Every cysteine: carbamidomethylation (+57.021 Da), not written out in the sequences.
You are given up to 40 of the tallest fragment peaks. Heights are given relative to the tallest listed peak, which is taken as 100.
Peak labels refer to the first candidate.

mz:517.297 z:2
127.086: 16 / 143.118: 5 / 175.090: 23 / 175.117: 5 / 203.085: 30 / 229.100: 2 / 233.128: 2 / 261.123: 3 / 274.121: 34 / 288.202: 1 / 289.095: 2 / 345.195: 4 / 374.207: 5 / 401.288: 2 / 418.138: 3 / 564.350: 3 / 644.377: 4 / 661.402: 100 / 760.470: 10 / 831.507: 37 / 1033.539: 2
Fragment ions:
y1 +R 175.12
y2 +L 288.20
y3 +L 401.29
y4 +Y 564.35
y5 +P 661.40
y6 +V 760.47
y7 +A 831.51
b2 +AM 203.09
b3 +A 274.12
y5-NH3 644.38
a2 175.09
int(PY-CO) 233.13
int(PY) 261.12
int(PYL) 374.21
Assignment: AMAVPYLLR (0.99)
Calculated mass: 1032.5790 Da; Measured neutral mass: 1032.579 Da

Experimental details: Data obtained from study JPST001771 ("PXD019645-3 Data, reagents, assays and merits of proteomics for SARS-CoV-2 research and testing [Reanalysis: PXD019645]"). Recorded for this sample: material: cells. Cleavage enzyme: trypsin. Spectra from Orbitrap Fusion Lumos.